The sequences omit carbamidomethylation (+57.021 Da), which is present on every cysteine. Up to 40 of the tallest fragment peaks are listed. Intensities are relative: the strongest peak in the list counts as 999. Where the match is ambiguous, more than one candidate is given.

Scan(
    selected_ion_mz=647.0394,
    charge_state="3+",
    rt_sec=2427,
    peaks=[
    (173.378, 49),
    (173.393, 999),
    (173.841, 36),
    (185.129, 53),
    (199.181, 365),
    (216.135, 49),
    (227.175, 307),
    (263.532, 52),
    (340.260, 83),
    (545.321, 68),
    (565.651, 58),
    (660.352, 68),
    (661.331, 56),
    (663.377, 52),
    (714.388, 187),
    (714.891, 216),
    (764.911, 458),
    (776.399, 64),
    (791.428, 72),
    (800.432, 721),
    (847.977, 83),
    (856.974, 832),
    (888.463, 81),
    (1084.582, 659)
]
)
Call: LIIATGASKPVIDDAWIR [90%]
Modified residues: none
Chemical formula: C89H147N23O25
Theoretical neutral mass: 1938.0938 Da
Error: +1.3 ppm
Explained intensity: 74%
Bonds covered: 8 of 17
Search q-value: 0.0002
Source protein: Alanine dehydrogenase (ala, A0A0D8FUM8)
Position in protein: 188-205
Observed mass: 1938.096 Da
Termini: one end was not made by the enzyme
Assignments: {"856.974": "y16++", "800.432": "y15++", "1084.582": "y9", "764.911": "y14++", "199.181": "a2", "227.175": "b2", "714.891": "y13++ isotope", "714.388": "y13++", "340.260": "b3", "888.463": "y7", "791.428": "y15-H2O++", "660.352": "y5", "545.321": "y4", "185.129": "internal-IA", "216.135": "internal-SK"}

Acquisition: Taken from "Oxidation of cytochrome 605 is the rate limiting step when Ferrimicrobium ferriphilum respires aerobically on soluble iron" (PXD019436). In terms of species, the sample is from Ferrimicrobium acidiphilum DSM 19497. Cleavage enzyme: trypsin. Fragmentation: HCD; instrument: Orbitrap Fusion.